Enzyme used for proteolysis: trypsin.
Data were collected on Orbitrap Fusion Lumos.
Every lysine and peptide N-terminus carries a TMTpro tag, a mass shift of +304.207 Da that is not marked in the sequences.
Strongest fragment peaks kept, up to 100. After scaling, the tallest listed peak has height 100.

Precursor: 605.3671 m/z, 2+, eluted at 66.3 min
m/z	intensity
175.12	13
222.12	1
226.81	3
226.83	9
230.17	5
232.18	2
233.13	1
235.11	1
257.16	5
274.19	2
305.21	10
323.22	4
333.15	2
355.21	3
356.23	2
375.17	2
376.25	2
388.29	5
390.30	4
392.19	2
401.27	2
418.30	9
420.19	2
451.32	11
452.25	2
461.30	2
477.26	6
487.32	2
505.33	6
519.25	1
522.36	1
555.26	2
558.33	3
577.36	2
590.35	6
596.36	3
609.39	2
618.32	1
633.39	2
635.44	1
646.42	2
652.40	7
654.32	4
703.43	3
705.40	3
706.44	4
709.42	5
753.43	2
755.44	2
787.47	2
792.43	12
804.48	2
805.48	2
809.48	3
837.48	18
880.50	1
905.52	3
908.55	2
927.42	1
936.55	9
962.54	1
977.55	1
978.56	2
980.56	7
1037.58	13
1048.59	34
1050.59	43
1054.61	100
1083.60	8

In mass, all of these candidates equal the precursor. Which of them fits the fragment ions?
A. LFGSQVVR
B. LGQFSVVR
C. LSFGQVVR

(C)
Series b and y, matched ions: 7 for A, 6 for B and 11 for C.

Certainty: 99%
Annotated peaks:
  175.12 y(1)+
  257.16 y(2)-NH3+
  274.19 y(2)+
  305.21 whole tag
  333.15 internal FGQ
  356.23 y(3)-NH3+
  390.30 a(1)+
  418.30 b(1)+
  420.19 internal SFGQ
  487.32 b(2)-H2O+
  505.33 b(2)+
  558.33 y(5)+
  596.36 precursor-H2O++
  652.40 b(3)+
  705.40 y(6)+
  709.42 b(4)+
  792.43 y(7)+
  809.48 a(5)+
  837.48 b(5)+
  908.55 a(6)+
  936.55 b(6)+
Another precursor seems to contribute: GDILTPYNVKPSAK/4 at m/z 604.62, with y(1)+ 451.32, b(2)+ 477.26, y(2)+ 522.36, b(3)+ 590.35, y(3)+ 609.39, b(4)+ 703.43, y(4)+ 706.44, b(5)+ 804.48